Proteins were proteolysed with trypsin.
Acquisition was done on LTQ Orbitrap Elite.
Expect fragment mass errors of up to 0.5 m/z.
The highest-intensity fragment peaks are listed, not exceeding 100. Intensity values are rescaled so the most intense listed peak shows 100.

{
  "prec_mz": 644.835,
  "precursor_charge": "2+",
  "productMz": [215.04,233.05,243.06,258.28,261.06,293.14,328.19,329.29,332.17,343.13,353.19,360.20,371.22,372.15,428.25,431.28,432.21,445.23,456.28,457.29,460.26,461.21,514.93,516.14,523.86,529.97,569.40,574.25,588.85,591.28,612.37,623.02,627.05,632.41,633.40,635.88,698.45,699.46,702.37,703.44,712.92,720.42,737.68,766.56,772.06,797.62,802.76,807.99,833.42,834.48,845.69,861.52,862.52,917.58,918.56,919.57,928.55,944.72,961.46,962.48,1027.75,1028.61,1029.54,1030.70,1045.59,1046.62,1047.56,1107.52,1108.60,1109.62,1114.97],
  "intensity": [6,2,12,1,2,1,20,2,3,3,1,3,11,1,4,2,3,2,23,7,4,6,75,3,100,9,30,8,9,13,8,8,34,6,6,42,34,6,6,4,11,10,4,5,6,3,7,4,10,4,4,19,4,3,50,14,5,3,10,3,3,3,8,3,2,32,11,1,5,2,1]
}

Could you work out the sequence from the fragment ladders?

In neutral form, the 2+ precursor at m/z 644.835 has a mass of 1287.655 Da.

The y series is read from the C-terminus and starts from water plus a proton (19.018):
y? 328.19: +309.17 = a gap that this step does not resolve
y? 456.28: +128.09 = K/Q
y? 569.40: +113.12 = L/I
y? 698.45: +129.05 = E
y? 861.52: +163.07 = Y
y? 918.56: +57.04 = G
y? 1046.62: +128.06 = K/Q
The gap from the last y ion to the whole peptide (MH+) is 242.04, which corresponds to a mass that would fit E + L/I, or K/Q + N

b ladder, read from the N-terminal end, beginning with a proton (1.007):
b2 243.06: +242.05 = a mass that would fit E + L/I, or K/Q + N
b3 371.22: +128.16 = K/Q
b4 428.25: +57.03 = G
b5 591.28: +163.03 = Y
b6 720.42: +129.14 = E
b7 833.42: +113.00 = L/I
b8 961.46: +128.04 = K/Q
b9 1108.60: +147.14 = F
Gap from the last b ion to MH+ - H2O: 162.05 = a gap that this step does not resolve

Together the steps give (242.05 Da)(K/Q)GYEL(K/Q)F(162.05 Da), with each open stretch written as its mass. L stands for leucine or isoleucine, which have the same mass.

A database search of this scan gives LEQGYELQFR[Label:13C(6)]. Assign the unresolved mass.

LE accounts for the 242.05 gap (calc. 242.127).
R[Label:13C(6)] accounts for the 162.05 gap (calc. 162.121).
Calculated mass 1287.655 Da; observed 1287.655 Da.

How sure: 99%
Fragment ions: 328.19 = y2 +FR[Label:13C(6)] | 456.28 = y3 +Q | 569.40 = y4 +L | 698.45 = y5 +E | 861.52 = y6 +Y | 431.28 = y6^2 | 918.56 = y7 +G | 1046.62 = y8 +Q | 523.86 = y8^2 | 243.06 = b2 +LE | 371.22 = b3 +Q | 428.25 = b4 +G | 591.28 = b5 +Y | 720.42 = b6 +E | 833.42 = b7 +L | 961.46 = b8 +Q | 1108.60 = b9 +F | 1029.54 = y8-NH3 | 514.93 = y8-H2O^2 | 353.19 = b3-H2O | 574.25 = b5-NH3 | 702.37 = b6-H2O | 343.13 = a3 | 635.88 = precursor-H2O^2 | 372.15 = b3 isotope | 457.29 = y3 isotope | 699.46 = y5 isotope | 834.48 = b7 isotope | 862.52 = y6 isotope | 919.57 = y7 isotope | 962.48 = b8 isotope | 1030.70 = y8-NH3 isotope | 1047.56 = y8 isotope | 1109.62 = b9 isotope